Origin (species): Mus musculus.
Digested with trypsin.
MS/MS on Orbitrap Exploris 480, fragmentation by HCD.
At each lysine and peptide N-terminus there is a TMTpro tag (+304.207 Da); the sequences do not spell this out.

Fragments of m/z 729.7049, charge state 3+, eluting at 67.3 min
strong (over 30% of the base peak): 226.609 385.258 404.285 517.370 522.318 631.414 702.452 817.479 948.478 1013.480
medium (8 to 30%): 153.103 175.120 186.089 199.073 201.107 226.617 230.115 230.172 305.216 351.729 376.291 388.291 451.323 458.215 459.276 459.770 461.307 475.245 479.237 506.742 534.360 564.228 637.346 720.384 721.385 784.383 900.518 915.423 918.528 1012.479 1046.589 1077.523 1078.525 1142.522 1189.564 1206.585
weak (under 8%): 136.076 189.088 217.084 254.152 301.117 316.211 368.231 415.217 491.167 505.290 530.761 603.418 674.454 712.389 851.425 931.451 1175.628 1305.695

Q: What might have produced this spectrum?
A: VLNADTQEPMM[+15.9949]DHPLR (prob. 90%); else VLNADTQEPM[+15.9949]MDHPLR (prob. 10%)
These differ only in where the modification sits.

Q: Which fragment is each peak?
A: 175.120: y1; 186.089: int(NA); 189.088: int(DT-CO); 199.073: int(DT-H2O); 217.084: int(DT); 230.115: int(TQ); 301.117: int(NAD); 305.216: intact tag; 368.231: y3-NH3; 376.291: a1; 385.258: y3; 404.285: b1; 458.215: y7^2; 491.167: int(PMM[+15.9949]D); 505.290: y4-NH3; 506.742: y8^2; 517.370: b2; 522.318: y4; 603.418: a3; 631.414: b3; 637.346: y5; 674.454: a4; 702.452: b4; 720.384: y6-CH4SO; 784.383: y6; 817.479: b5; 851.425: y7-CH4SO; 900.518: b6-H2O; 915.423: y7; 918.528: b6; 948.478: y8-CH4SO; 1012.479: y8; 1046.589: b7; 1077.523: y9-CH4SO; 1078.525: y9-CH4SO iso1; 1175.628: b8

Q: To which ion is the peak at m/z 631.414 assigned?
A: The peak at m/z 631.414 belongs to b3, i.e. the first 3 residues (VLN), charge 1+.

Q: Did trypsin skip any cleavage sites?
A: Zero missed sites.

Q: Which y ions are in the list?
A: y1, y3, y4, y5, y6, y7 and y8.

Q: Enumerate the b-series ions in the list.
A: b1, b2, b3, b4, b5, b6, b7 and b8.